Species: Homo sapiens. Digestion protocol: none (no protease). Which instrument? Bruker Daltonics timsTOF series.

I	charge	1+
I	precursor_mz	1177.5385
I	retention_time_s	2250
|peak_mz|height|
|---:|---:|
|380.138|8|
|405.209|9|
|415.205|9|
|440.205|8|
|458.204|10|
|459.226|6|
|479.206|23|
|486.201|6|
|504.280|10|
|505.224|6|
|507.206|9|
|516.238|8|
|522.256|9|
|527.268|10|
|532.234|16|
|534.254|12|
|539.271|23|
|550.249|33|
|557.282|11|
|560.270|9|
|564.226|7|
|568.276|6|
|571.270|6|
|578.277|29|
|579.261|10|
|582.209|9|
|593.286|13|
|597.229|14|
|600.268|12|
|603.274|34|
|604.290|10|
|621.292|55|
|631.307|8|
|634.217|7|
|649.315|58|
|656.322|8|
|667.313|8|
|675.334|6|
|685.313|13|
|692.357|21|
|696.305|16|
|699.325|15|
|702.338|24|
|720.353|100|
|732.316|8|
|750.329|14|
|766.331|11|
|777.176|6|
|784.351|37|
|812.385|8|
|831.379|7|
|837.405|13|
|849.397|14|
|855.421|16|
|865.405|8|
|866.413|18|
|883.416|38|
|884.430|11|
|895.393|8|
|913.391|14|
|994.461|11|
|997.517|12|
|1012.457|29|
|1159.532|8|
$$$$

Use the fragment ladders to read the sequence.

The neutral mass is 1176.531 Da for the 1+ precursor at m/z 1177.5385.

b series from the N-terminal end, starting value H+ (1.007):
b? 479.206: +478.199 = residues not identified by this step
b? 578.277: +99.071 = V
b? 649.315: +71.038 = A
b? 720.353: +71.038 = A
b? 883.416: +163.063 = Y
b? 1012.457: +129.041 = E
What remains between the final b ion and the whole peptide (MH+, less water)? 147.07 = F

What the steps support is {478.199}VAAYEF; they leave the rest open.

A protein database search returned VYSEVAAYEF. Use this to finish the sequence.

VYSE weighs 478.206, for the gap of 478.199.
Whole peptide: calculated 1176.534 Da, measured 1176.531.

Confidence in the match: high
Identified fragments: int YSE (380.138), int VAAY (405.209), b4+ (479.206), b5-H2O+ (560.270), b5+ (578.277), y5+ (600.268), b6-H2O+ (631.307), b6+ (649.315), a7+ (692.357), y6+ (699.325), b7-H2O+ (702.338), b7+ (720.353), a8+ (855.421), b8-H2O+ (865.405), b8+ (883.416), b8+ isotope (884.430), b9-H2O+ (994.461), b9+ (1012.457), p-H2O+ (1159.532)